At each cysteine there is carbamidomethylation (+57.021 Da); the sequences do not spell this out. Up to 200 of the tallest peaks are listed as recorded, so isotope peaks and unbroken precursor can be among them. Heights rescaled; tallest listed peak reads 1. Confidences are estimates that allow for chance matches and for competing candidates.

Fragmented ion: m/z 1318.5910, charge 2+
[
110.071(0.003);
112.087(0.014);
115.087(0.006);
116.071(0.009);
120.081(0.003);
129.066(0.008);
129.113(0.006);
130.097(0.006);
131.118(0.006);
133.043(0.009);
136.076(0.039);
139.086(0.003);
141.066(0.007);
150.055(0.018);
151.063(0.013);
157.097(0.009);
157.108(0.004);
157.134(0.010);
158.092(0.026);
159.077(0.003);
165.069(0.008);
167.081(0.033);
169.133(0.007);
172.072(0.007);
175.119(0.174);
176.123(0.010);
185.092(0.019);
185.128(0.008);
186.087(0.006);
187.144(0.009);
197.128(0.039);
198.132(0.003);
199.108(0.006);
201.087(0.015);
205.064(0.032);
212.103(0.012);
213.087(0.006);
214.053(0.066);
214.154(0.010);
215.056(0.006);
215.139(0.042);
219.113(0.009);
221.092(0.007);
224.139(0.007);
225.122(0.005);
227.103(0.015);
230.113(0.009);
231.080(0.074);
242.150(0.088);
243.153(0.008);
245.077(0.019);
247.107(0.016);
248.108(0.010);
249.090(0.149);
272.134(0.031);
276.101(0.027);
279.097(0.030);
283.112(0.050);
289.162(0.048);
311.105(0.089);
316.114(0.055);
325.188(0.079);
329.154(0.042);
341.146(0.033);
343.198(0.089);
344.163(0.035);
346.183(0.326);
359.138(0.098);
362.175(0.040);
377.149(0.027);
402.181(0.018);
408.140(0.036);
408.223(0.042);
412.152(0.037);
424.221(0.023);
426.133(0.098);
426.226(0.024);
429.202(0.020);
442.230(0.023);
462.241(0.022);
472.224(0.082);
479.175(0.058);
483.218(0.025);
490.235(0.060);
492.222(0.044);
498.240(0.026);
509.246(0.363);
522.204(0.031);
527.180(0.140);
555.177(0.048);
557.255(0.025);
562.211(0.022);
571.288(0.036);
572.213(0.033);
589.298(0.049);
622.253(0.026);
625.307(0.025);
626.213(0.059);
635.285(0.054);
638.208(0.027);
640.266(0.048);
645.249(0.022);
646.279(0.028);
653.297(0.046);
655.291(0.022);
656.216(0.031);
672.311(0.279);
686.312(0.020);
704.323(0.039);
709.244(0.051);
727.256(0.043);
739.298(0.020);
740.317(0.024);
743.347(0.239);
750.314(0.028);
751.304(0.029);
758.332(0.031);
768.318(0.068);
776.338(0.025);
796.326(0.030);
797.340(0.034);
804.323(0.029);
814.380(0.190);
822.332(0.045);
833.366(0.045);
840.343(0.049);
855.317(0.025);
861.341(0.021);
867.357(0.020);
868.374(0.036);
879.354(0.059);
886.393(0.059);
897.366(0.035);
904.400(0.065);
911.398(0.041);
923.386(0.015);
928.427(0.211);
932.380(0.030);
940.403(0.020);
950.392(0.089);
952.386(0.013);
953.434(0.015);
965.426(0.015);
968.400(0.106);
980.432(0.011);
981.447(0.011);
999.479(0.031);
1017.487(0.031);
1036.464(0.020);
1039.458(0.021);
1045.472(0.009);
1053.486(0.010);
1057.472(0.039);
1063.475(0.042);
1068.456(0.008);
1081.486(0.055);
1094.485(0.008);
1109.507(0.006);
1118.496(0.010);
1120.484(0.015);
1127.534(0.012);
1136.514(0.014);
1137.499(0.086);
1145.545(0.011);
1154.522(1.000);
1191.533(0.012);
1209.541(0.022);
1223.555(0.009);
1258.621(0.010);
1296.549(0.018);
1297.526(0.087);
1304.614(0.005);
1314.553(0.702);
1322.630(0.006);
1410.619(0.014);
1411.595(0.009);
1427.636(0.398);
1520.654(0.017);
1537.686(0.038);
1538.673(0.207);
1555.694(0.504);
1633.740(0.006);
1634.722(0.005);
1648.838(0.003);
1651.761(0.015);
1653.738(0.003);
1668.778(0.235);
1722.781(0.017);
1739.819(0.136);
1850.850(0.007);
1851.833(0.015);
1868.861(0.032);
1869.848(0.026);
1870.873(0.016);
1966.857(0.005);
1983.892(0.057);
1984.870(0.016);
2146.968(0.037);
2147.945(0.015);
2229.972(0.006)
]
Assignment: GALTM[+15.9949]YDEAIQLCPENAAYYGNR (high)
Mods: oxidation on M5; Monoisotopic mass: 2635.1683 Da; Mass error: -0.3 ppm; Intensity explained: 81%; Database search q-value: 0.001; Source protein: DnaJ homolog subfamily C member 7 (SFRICE000738.2, A0A2H1WDK6); Location: 43-65; Observed mass: 2635.167 Da; Residues whose order the peaks leave open: G1-A2
Fragment matches: 112.087 R-NH3 immonium; 129.066 b(2); 129.113 R immonium; 133.043 C(cam) immonium; 136.076 Y immonium; 157.108 y(1)-H2O; 157.134 AL-CO internal; 158.092 y(1)-NH3; 172.072 GN internal; 175.119 y(1); 176.123 y(1) isotope; 185.128 AL internal; 186.087 NA internal; 187.144 LT-CO internal; 197.128 LT-H2O internal; 198.132 LT-H2O internal isotope; 199.108 PE-CO internal; 201.087 EA internal; 214.154 a(3); 215.139 LT internal; 221.092 YG internal; 224.139 b(3)-H2O; 227.103 PE internal; 231.080 TM[+15.9949]-H2O internal; 242.150 b(3); 243.153 b(3) isotope; 245.077 DE internal; 249.090 TM[+15.9949] internal; 272.134 y(2)-NH3; 279.097 YD internal; 283.112 M[+15.9949]Y-CO internal; 289.162 y(2); 311.105 M[+15.9949]Y internal; 316.114 DEA internal; 325.188 b(4)-H2O; 329.154 y(3)-NH3; 341.146 PEN internal; 343.198 b(4); 344.163 LTM[+15.9949]-H2O internal; 346.183 y(3); 362.175 LTM[+15.9949] internal; 402.181 QLC internal; 408.140 YDE internal; 412.152 TM[+15.9949]Y internal; 426.133 M[+15.9949]YD internal; 429.202 DEAI internal; 442.230 EAIQ internal; 462.241 a(5); 472.224 b(5)-H2O; 479.175 YDEA internal; 483.218 PENAA internal; 490.235 b(5); 492.222 y(4)-NH3; 509.246 y(4); 527.180 TM[+15.9949]YD internal; 555.177 M[+15.9949]YDE internal; 589.298 b(6)-CH4SO; 635.285 b(6)-H2O; 646.279 PENAAY internal; 653.297 b(6); 672.311 y(5); 704.323 b(7)-CH4SO; 743.347 y(6); 750.314 b(7)-H2O; 768.318 b(7); 814.380 y(7); 833.366 b(8)-CH4SO; 879.354 b(8)-H2O; 897.366 b(8); 904.400 b(9)-CH4SO; 911.398 y(8)-NH3; 928.427 y(8); 940.403 a(9); 950.392 b(9)-H2O; 968.400 b(9); 1017.487 b(10)-CH4SO; 1039.458 y(9)-H2O; 1053.486 a(10); 1057.472 y(9); 1063.475 b(10)-H2O; 1081.486 b(10); 1136.514 y(10)-H2O; 1137.499 y(10)-NH3; 1145.545 b(11)-CH4SO; 1154.522 y(10); 1191.533 b(11)-H2O; 1209.541 b(11); 1296.549 y(11)-H2O; 1297.526 y(11)-NH3; 1304.614 b(12)-H2O; 1314.553 y(11); 1322.630 b(12); 1410.619 y(12)-NH3; 1427.636 y(12); 1537.686 y(13)-H2O; 1538.673 y(13)-NH3; 1555.694 y(13); 1651.761 y(14)-NH3; 1668.778 y(14); 1722.781 y(15)-NH3; 1739.819 y(15); 1850.850 y(16)-H2O; 1851.833 y(16)-NH3; 1868.861 y(16); 1966.857 y(17)-NH3; 1983.892 y(17); 2146.968 y(18)

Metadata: Organisms in this study: Spodoptera frugiperda and Trichoplusia ni. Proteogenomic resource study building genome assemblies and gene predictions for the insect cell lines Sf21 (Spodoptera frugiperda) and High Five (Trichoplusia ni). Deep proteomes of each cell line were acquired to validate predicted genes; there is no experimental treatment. Recorded for this sample: strain: Sf21; material: cells; extract: tryptic peptides, high pH reversed-phase prefractionated; method: MaxQuant Andromeda peak list, HCD FTMS. The enzyme used for digestion was trypsin. Fragment m/z values are singly charged equivalents where a charge could be assigned, and as recorded otherwise.